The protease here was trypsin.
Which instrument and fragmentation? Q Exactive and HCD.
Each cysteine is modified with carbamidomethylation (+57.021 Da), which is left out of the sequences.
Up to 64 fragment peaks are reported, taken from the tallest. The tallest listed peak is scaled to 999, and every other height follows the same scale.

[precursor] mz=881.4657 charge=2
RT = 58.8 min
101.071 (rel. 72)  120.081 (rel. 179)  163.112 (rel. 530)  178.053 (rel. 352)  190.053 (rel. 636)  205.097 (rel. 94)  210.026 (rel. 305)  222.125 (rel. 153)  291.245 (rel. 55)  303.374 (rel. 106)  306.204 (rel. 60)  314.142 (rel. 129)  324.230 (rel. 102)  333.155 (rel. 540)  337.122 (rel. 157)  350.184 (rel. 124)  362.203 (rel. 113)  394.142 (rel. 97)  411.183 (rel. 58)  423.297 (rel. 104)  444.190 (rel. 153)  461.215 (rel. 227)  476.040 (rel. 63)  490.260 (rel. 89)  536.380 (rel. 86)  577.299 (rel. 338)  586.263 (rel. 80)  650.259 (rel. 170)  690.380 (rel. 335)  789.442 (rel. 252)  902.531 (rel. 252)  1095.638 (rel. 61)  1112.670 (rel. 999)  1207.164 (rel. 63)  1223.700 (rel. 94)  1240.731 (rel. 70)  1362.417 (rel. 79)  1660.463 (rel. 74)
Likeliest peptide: (ac)-M(ox)FGQQPILVLSQNTK (near certain, 99%)
Formula: C78H128N20O24S
Theoretical neutral mass: 1760.9131 Da
Precursor mass error: +2.1 ppm
Share of listed intensity explained: 69%
Backbone bonds with an ion: 11 of 14
Ions assigned:
* 1112.670 = y10
* 190.053 = b1
* 333.155 = int. FGQ
* 577.299 = y5
* 690.380 = y6
* 902.531 = y8
* 789.442 = y7
* 461.215 = int. FGQQ
* 120.081 = imm(F)
* 650.259 = b5
* 337.122 = b2
* 362.203 = y3
* 423.297 = int. PILV
* 324.230 = int. PIL
* 394.142 = b3
* 1223.700 = y11-17
* 205.097 = int. FG
* 490.260 = y4
* 536.380 = int. PILVL
* 586.263 = b5-64
* 101.071 = imm(Q)
* 1240.731 = y11
* 1095.638 = y10-17